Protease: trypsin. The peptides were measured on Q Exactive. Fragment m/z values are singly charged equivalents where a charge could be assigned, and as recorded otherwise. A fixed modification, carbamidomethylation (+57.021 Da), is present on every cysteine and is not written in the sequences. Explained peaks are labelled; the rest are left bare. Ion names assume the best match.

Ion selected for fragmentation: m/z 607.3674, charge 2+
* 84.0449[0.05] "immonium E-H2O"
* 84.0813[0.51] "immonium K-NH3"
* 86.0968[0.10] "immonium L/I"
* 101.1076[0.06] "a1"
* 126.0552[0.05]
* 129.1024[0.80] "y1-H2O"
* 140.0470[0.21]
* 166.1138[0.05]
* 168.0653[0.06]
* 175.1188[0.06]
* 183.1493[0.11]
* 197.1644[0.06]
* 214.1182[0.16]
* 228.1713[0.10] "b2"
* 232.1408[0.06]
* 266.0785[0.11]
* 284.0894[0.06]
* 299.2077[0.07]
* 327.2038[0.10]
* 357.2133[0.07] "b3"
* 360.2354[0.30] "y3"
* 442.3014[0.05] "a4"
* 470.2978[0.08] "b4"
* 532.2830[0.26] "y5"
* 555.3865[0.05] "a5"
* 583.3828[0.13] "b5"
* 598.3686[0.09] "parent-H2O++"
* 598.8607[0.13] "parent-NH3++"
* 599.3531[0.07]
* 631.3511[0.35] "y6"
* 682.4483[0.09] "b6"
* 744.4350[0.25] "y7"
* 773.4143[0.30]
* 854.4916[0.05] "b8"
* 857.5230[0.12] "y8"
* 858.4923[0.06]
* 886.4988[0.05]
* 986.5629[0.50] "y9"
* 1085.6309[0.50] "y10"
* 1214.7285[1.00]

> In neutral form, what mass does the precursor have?
1212.720 Da, the result of (m/z minus 1.00728) times 2.

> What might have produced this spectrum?
1. KVELIVGDGRK 99%

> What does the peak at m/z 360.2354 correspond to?
Assignment for m/z 360.2354: y3, i.e. the last 3 residues (GRK), charge 1+.

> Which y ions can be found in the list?
y3, y5, y6, y7, y8, y9 and y10.

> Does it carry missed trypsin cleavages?
The enzyme failed to cut after K1 and R10, giving a count of 2.